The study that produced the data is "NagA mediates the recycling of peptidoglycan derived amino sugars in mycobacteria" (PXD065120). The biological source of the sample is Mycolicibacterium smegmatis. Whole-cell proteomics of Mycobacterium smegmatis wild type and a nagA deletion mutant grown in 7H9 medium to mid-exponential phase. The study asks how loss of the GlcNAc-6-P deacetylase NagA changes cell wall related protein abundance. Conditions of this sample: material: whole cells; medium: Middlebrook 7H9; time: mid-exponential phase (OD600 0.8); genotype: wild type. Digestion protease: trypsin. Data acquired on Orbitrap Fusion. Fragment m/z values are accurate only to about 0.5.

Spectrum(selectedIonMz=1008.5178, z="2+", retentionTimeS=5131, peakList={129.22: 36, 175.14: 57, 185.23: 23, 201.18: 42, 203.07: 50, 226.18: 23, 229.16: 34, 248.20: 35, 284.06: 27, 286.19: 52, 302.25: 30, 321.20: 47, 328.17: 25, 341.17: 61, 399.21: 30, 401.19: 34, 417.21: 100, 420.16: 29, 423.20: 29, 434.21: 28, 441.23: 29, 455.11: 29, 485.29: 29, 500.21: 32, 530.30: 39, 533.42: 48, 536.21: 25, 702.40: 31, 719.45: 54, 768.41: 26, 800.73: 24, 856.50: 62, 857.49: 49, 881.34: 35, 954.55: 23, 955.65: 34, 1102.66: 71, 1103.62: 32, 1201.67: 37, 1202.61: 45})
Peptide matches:
1) SDVDLGDIVFVHGEVISSK	99%
Modifications: none
Chemical formula: C89H142N22O31
Matched intensity: 56%
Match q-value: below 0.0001
Measured neutral mass: 2015.021 Da
Residues the ladder does not order: S1-D2, G6-D7, G13-E14, S17-K19
Annotated peaks:
321.20: y3 +SSK
434.21: y4 +I
533.42: y5 +V
719.45: y7 +GE
856.50: y8 +H
955.65: y9 +V
1102.66: y10 +F
1201.67: y11 +V
800.73: y15 2+
203.07: b2 +SD
302.25: b3 +V
417.21: b4 +D
530.30: b5 +L
702.40: b7 +GD
129.22: y1-H2O
185.23: b2-H2O
284.06: b3-H2O
399.21: b4-H2O
175.14: a2
1103.62: y10 isotope